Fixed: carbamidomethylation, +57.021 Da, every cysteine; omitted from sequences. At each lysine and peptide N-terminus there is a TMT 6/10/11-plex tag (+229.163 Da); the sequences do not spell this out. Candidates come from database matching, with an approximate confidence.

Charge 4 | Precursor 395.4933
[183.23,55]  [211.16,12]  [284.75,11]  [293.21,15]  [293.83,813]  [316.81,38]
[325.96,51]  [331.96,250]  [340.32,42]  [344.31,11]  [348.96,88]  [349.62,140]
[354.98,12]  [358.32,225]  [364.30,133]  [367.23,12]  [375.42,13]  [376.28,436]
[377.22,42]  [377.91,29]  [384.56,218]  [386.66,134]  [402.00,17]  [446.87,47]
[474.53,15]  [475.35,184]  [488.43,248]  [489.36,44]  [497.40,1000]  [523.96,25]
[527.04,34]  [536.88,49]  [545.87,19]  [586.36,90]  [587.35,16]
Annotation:
293.83,y3++
331.96,b6+++
358.32,y1-H2O or b7-H2O+++
364.30,b7+++
376.28,y1
377.22,y1 isotope
446.87,b5++
488.43,b6-H2O++
497.40,b6++
536.88,b7-H2O++
586.36,y3
587.35,y3 isotope
Leading candidate: HFQHLTPIK, 0.98
Modified residues: only the fixed ones | Chemical formula: C69[13C]8H121N17[15N]2O16 | Monoisotopic mass: 1577.9448 Da | Intensity explained: 73% | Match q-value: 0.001 | Protein: DNA damage-binding protein 2 (DDB2, Q92466) | Organism: Homo sapiens | Observed mass: 1577.944 Da | Order taken from the database: H1-L5

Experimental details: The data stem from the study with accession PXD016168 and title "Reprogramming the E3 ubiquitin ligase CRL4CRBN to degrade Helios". Organism of origin: Homo sapiens. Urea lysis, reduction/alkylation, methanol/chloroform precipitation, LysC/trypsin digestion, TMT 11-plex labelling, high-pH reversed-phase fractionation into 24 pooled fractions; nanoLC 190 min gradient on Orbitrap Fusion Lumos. The sample was digested using trypsin. Fragmentation: CID; instrument: Orbitrap Fusion Lumos. Fragments were measured at unit resolution, so match them within 0.5 m/z.